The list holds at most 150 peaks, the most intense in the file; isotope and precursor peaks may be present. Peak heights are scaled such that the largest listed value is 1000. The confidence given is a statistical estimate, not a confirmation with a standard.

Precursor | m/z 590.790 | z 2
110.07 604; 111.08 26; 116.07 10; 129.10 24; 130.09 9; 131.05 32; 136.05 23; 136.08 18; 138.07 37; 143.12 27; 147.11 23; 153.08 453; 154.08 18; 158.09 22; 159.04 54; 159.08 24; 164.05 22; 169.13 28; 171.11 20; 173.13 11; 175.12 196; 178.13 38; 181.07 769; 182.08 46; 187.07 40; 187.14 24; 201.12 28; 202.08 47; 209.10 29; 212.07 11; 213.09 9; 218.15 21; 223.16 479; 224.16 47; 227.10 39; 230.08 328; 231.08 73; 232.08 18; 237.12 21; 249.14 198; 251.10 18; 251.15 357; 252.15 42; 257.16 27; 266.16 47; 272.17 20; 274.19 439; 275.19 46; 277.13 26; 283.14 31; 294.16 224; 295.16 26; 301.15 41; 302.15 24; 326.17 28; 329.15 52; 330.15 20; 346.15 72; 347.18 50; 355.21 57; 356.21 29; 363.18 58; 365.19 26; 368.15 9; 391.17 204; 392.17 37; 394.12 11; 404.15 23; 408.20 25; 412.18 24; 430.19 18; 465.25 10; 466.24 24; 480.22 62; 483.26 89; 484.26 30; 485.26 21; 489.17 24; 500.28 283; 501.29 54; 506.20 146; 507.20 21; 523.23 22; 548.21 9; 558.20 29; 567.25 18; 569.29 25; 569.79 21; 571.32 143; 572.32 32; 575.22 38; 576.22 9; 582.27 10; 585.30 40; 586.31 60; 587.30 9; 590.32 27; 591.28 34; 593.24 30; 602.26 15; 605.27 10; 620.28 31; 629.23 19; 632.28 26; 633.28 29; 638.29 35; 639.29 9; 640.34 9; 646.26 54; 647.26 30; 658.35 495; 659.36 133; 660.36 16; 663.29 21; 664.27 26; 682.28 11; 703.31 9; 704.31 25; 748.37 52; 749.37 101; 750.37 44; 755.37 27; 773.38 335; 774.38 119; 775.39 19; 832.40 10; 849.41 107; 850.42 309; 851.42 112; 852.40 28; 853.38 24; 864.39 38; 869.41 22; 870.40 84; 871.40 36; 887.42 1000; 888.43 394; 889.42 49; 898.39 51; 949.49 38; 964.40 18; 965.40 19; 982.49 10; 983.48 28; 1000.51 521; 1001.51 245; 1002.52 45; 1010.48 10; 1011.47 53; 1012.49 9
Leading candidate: [+43.0058]-HINDSAPEVR (prob. 99%)
Modified residues: carbamylation on the N-terminus | Intensity explained: 67% | Cleavages seen: 8 of 9 | Protein: Cytoskeleton-associated protein 5 (CKAP5, Q14008) | Protein positions: 447-456 | Taxon: Homo sapiens | Residues the ladder does not order: P7-E8
Ion assignments:
110.07  imm. H
111.08  imm. H isotope
153.08  a1
154.08  a1 isotope
158.09  y1-NH3
159.08  int(SA)
175.12  y1
181.07  b1
182.08  b1 isotope
202.08  int(ND-CO)
227.10  int(PE)
230.08  int(ND)
231.08  int(ND) isotope
232.08  int(ND) 2nd isotope
257.16  y2-NH3
266.16  a2
274.19  y2
275.19  y2 isotope
294.16  b2
295.16  b2 isotope
326.17  int(PEV)
391.17  b3-NH3
392.17  b3-NH3 isotope
408.20  b3
430.19  int(INDS)
483.26  y4-NH3
484.26  y4-NH3 isotope
500.28  y4
501.29  y4 isotope
506.20  b4-NH3
507.20  b4-NH3 isotope
523.23  b4
571.32  y5
572.32  y5 isotope
582.27  p-NH3 2+
593.24  b5-NH3
640.34  y6-H2O
658.35  y6
659.36  y6 isotope
660.36  y6 2nd isotope
663.29  b6-H2O
664.27  b6-NH3
755.37  y7-H2O
773.38  y7
774.38  y7 isotope
775.39  y7 2nd isotope
869.41  y8-H2O
870.40  y8-NH3
871.40  y8-NH3 isotope
887.42  y8
888.43  y8 isotope
889.42  y8 2nd isotope
982.49  y9-H2O
983.48  y9-NH3
1000.51  y9
1001.51  y9 isotope
1002.52  y9 2nd isotope

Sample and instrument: The material is from Homo sapiens. Proteins were subjected to digestion with trypsin. Fragmentation technique: HCD.